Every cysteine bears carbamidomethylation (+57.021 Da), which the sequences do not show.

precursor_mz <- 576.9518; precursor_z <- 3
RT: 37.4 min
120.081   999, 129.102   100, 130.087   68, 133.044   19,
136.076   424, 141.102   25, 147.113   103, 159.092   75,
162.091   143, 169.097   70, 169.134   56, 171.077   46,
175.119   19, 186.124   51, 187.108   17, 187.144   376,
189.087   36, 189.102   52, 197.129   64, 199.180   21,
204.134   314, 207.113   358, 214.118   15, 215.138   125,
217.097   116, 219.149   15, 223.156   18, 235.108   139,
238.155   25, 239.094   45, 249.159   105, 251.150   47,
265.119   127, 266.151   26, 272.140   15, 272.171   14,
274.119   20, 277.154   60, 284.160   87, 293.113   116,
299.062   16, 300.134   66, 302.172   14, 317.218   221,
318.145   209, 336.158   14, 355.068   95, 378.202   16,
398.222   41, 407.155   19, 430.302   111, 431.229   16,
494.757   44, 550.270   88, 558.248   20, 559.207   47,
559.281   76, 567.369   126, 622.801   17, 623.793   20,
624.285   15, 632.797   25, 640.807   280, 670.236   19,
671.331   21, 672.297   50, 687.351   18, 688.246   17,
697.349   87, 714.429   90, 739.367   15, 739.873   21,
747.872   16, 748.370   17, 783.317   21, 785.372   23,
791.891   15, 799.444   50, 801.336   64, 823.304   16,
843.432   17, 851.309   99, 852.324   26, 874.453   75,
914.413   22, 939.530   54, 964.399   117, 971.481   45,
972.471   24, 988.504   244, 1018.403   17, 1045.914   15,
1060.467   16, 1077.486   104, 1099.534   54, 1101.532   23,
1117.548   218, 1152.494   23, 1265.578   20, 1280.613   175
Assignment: FSTLYENCFHILGK - almost certain, 99%
Monoisotopic mass: 1727.8341 Da | Mass error: -0.3 ppm | Intensity explained: 76% | Source protein: Exportin-5 (XPO5, Q9HAV4) | Position in protein: 840-853 | Precursor neutral mass: 1727.834 Da | Order taken from the database: F1-S2, F9-H10
Labelled peaks: 120.081 (Imm-F) | 136.076 (Imm-Y) | 187.144 (internal TL-28) | 207.113 (a2) | 204.134 (y2) | 640.807 (y10^2) | 988.504 (y8) | 317.218 (y3) | 1117.548 (y9) | 318.145 (b3-18) | 1280.613 (y10) | 235.108 (b2) | 265.119 (internal YE-28) | 215.138 (internal TL) | 293.113 (internal YE) | 217.097 (b2-18) | 430.302 (y4) | 249.159 (internal LY-28) | 147.113 (y1) | 129.102 (y1-18) | 714.429 (y6) | 550.270 (y9-18^2) | 697.349 (y11^2) | 284.160 (internal STL-18) | 559.281 (y9^2) | 874.453 (y7) | 130.087 (y1-17) | 197.129 (internal TL-18) | 277.154 (internal LY) | 1099.534 (y9-18) | 186.124 (y2-18) | 251.150 (internal HI) | 559.207 (internal NCFH) | 171.077 (internal ST-18) | 971.481 (y8-17) | 494.757 (y8^2) | 398.222 (internal FHI) | 189.087 (internal ST) | 739.873 (y12-17^2 M+1) | 558.248 (internal CFHI) | 133.044 (Imm-C(cam)) | 407.155 (internal YEN) | 223.156 (internal HI-28) | 748.370 (y12^2 M+1) | 187.108 (y2-17) | 747.872 (y12^2) | 378.202 (internal TLY) | 431.229 (b4-18) | 739.367 (y12-17^2) | 336.158 (b3) | 302.172 (internal STL)

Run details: The biological source of the sample is Homo sapiens. Sample details: run type: fraction series; strain: Hep3B; material: cells; health: hepatocellular carcinoma; method: Q Exactive, data-dependent LC-MS/MS; fraction: fraction 15. The technique used to fragment the peptides was HCD.